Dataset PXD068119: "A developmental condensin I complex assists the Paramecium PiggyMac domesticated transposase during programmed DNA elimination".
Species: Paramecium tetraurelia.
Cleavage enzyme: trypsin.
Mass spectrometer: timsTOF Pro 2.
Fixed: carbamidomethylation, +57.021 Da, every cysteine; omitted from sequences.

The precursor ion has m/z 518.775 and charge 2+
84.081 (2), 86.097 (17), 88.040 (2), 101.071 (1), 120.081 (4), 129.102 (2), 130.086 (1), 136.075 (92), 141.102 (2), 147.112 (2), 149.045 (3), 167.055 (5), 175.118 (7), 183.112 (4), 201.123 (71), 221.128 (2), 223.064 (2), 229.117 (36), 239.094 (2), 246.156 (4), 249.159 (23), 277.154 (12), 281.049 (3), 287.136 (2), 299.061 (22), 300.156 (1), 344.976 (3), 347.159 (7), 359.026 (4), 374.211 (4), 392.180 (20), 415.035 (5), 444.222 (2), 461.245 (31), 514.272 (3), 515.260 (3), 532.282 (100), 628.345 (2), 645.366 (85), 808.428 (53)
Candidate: DLYLASQAR (confidence 99%)
Modified residues: none
Formula: C45H73N13O15
Calculated mass: 1035.5349 Da
Bond coverage: 7 of 8
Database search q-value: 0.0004
Measured neutral mass: 1035.535 Da
Order not fixed by the main ion series: D1-L2
Assignments: 86.097 (imm L/I); 88.040 (a1); 101.071 (imm Q); 136.075 (imm Y); 175.118 (y1); 201.123 (a2); 229.117 (b2); 246.156 (y2); 249.159 (internal LY-CO); 277.154 (internal LY); 287.136 (internal ASQ); 374.211 (y3); 392.180 (b3); 444.222 (y4-NH3); 461.245 (y4); 514.272 (y5-H2O); 515.260 (y5-NH3); 532.282 (y5); 628.345 (y6-NH3); 645.366 (y6); 808.428 (y7)